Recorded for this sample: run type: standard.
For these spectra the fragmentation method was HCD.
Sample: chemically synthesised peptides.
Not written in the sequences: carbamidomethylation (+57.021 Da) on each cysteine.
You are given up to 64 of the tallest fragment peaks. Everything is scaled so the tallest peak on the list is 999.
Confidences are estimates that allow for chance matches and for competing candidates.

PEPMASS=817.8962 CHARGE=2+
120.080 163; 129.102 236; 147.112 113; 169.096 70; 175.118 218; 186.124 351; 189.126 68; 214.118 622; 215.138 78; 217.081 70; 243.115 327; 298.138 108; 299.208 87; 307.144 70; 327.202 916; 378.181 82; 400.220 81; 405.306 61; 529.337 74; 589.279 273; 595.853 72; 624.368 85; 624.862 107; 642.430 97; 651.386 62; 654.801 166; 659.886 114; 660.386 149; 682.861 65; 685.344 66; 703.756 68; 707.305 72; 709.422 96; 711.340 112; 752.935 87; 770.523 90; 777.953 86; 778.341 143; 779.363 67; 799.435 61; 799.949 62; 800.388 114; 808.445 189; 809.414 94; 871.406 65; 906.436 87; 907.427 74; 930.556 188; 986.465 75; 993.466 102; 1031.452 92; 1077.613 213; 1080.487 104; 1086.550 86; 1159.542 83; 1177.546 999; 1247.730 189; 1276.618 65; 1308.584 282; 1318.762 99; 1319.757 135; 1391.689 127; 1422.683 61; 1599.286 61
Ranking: {"NVLMPSSKAVDDACK": "99%"}
Modified residues: only the fixed ones
Molecular formula: C67H115N19O24S2
Monoisotopic mass: 1633.7804 Da
Precursor mass error: -1.5 ppm
Bond coverage: 11 of 14
Precursor neutral mass: 1633.778 Da
Stretches of unproven order: N1-V2, V10-D12
Annotated peaks:
120.080 163 <?>; 129.102 236 <y1-H2O>; 147.112 113 <y1>; 169.096 70 <?>; 175.118 218 <?>; 186.124 351 <a2>; 189.126 68 <?>; 214.118 622 <b2>; 215.138 78 <?>; 217.081 70 <?>; 243.115 327 <?>; 298.138 108 <?>; 299.208 87 <a3>; 307.144 70 <y2>; 327.202 916 <b3>; 378.181 82 <y3>; 400.220 81 <int. PSSK>; 405.306 61 <?>; 529.337 74 <?>; 589.279 273 <y11²⁺>; 595.853 72 <?>; 624.368 85 <?>; 624.862 107 <?>; 642.430 97 <?>; 651.386 62 <?>; 654.801 166 <y12²⁺>; 659.886 114 <?>; 660.386 149 <?>; 682.861 65 <?>; 685.344 66 <?>; 703.756 68 <?>; 707.305 72 <y6>; 709.422 96 <?>; 711.340 112 <y13²⁺>; 752.935 87 <?>; 770.523 90 <?>; 777.953 86 <?>; 778.341 143 <y7>; 779.363 67 <?>; 799.435 61 <?>; 799.949 62 <?>; 800.388 114 <?>; 808.445 189 <?>; 809.414 94 <?>; 871.406 65 <?>; 906.436 87 <y8>; 907.427 74 <?>; 930.556 188 <?>; 986.465 75 <?>; 993.466 102 <y9>; 1031.452 92 <?>; 1077.613 213 <?>; 1080.487 104 <y10>; 1086.550 86 <?>; 1159.542 83 <y11-H2O>; 1177.546 999 <y11>; 1247.730 189 <?>; 1276.618 65 <?>; 1308.584 282 <y12>; 1318.762 99 <?>; 1319.757 135 <?>; 1391.689 127 <?>; 1422.683 61 <?>; 1599.286 61 <?>